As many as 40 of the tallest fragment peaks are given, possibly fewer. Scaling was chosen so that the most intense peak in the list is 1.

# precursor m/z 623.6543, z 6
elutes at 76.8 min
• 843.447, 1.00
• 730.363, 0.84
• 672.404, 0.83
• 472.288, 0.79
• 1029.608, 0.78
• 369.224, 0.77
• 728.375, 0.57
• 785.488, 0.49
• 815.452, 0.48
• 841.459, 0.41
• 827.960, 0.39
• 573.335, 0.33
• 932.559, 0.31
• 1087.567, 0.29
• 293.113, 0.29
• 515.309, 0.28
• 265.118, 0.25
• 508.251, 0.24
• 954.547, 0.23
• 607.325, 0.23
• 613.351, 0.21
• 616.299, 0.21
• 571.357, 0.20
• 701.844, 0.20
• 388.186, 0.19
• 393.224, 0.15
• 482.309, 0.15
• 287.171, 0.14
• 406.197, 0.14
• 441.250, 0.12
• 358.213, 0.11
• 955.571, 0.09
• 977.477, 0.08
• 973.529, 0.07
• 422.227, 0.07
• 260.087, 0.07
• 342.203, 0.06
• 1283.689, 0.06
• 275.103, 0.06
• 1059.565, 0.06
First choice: SDLFFHDYSIAPLFVQENYLHVKPVAAGGDMKK (0.60)
Labelled peaks: [(973.529, "y10")]
Another precursor seems to contribute: EYLLDMIPPR/2 at m/z 623.83, with b2 293.113, y3 369.224, b3 406.197, y4 482.309, y5 613.351, y6 728.375, y7 841.459, y8 954.547

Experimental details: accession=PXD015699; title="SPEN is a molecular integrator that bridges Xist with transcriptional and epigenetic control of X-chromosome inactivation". The sample originates from Mus musculus. Protein cleavage by trypsin. Spectra were acquired by HCD fragmentation; the instrument was Q Exactive HF-X.